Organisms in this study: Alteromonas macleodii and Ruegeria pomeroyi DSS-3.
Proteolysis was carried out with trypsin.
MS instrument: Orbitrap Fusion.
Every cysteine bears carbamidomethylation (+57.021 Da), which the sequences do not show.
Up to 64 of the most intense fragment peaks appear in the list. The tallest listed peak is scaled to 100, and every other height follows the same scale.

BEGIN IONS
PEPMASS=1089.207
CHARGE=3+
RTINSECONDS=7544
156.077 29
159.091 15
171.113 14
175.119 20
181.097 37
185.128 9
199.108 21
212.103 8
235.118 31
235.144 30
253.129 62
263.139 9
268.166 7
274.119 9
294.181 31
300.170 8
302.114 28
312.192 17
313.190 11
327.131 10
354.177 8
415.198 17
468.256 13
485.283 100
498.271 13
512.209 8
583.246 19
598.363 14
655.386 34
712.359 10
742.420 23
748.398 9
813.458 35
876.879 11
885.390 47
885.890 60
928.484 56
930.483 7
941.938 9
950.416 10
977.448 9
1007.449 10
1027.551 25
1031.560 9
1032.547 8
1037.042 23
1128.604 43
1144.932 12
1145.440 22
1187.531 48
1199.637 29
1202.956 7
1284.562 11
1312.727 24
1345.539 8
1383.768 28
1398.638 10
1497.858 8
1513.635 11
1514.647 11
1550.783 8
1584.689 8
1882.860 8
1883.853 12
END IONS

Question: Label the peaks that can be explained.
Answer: {"y1 +R": 175.119, "y4 +PNV": 485.283, "y5 +L": 598.363, "y6 +G": 655.386, "y7 +S": 742.420, "y8 +A": 813.458, "y9 +D": 928.484, "y10 +V": 1027.551, "y11 +T": 1128.604, "y12 +A": 1199.637, "y13 +L": 1312.727, "y14 +A": 1383.768, "b2 +DW": 302.114, "b3 +L": 415.198, "b10": 1187.531, "b12 +PN": 1398.638, "b14 +DA": 1584.689, "b16 2+ +NA": 885.390, "b17 +I": 1882.860, "b17 2+": 941.938, "b18 2+ +A": 977.448, "y4-NH3": 468.256, "b16-NH3 2+": 876.879, "a2": 274.119, "internal-GL": 171.113, "internal-LA": 185.128, "internal-PN": 212.103, "internal-GLP": 268.166, "internal-WL": 300.170, "internal-PND": 327.131, "internal-PNDAN": 512.209, "internal-PNDANA": 583.246, "imm W": 159.091, "b16 2+ iso1": 885.890, "b17 iso1": 1883.853}

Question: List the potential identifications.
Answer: DWLAEAERSEPNDANAIALATVDASGLPNVR - 99%

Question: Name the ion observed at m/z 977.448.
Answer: The ion at m/z 977.448 is b18 2+, corresponding to the first 18 residues (DWLAEAERSEPNDANAIA), charge 2+.

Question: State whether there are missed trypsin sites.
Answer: 1, on the C-terminal side of R8.